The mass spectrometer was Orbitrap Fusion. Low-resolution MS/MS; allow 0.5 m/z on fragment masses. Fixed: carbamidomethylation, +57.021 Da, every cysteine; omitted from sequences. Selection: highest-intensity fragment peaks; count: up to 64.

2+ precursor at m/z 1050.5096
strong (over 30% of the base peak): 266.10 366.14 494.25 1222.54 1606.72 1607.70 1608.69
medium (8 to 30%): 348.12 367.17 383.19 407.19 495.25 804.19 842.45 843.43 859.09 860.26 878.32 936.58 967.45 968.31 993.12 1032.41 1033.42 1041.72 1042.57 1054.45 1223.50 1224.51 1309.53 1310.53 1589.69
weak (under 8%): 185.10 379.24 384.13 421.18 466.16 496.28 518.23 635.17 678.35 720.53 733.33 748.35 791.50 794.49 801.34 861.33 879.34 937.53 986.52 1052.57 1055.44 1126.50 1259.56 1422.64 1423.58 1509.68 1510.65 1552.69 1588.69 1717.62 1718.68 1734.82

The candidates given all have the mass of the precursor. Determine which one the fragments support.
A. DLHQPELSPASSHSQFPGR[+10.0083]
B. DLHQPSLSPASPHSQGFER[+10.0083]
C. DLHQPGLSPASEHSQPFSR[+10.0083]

Final answer: B, DLHQPSLSPASPHSQGFER[+10.0083]. b and y ions that find a matching peak: 10 for A, 19 for B and 9 for C.

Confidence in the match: firm, 99%
Ion assignments: 185.10 y1 | 518.23 y4 | 733.33 y6 | 967.45 y8 | 1054.45 y9 | 1222.54 y11 | 1309.53 y12 | 1422.64 y13 | 1509.68 y14 | 1606.72 y15 | 804.19 y15 2+ | 1734.82 y16 | 936.58 y17 2+ | 993.12 y18 2+ | 366.14 b3 | 494.25 b4 | 678.35 b6 | 791.50 b7 | 878.32 b8 | 1588.69 y15-H2O | 1589.69 y15-NH3 | 859.09 y16-H2O 2+ | 348.12 b3-H2O | 466.16 a4 | 1041.72 precursor-H2O 2+ | 367.17 b3 isotope | 495.25 b4 isotope | 879.34 b8 isotope | 968.31 y8 isotope | 1055.44 y9 isotope | 1223.50 y11 isotope | 1310.53 y12 isotope | 1423.58 y13 isotope | 1510.65 y14 isotope | 1607.70 y15 isotope